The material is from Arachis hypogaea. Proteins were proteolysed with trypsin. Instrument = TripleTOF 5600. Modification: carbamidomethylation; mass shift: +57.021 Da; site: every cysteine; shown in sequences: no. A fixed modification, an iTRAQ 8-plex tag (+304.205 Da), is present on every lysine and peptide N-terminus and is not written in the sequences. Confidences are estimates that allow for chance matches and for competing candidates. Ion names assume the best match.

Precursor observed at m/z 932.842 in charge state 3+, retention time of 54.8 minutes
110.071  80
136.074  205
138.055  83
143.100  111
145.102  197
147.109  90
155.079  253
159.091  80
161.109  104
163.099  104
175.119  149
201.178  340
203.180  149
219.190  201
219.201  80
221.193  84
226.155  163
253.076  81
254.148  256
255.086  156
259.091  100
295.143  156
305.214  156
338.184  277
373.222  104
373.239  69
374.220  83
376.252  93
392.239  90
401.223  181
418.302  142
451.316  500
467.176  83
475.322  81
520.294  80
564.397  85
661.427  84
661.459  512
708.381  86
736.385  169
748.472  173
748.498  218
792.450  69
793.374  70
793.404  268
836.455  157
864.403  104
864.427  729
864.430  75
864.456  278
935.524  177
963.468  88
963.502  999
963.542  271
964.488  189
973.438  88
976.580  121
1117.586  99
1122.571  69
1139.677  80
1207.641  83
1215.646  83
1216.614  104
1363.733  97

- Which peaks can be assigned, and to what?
  451.316 = y1 | 564.397 = y2 | 661.459 = y3 | 748.498 = y4 | 976.580 = y6 | 1139.677 = y7 | 392.239 = b1 | 736.385 = b4 | 793.404 = b5 | 864.430 = b6 | 963.502 = b7 | 1117.586 = b9 | 1363.733 = b11 | 401.223 = PGVF internal | 136.074 = imm. Y | 305.214 = tag ion

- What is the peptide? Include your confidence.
  1. SSEQGAVPGVFFFYDISPIK - 0.99

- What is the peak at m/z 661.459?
  That's y3 at m/z 661.459, in other words the last 3 residues (PIK), charge 1+.

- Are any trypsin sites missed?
  Missed cleavages: none.

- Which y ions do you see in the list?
  y1, y2, y3, y4, y6 and y7.

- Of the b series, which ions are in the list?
  b1, b4, b5, b6, b7, b9 and b11.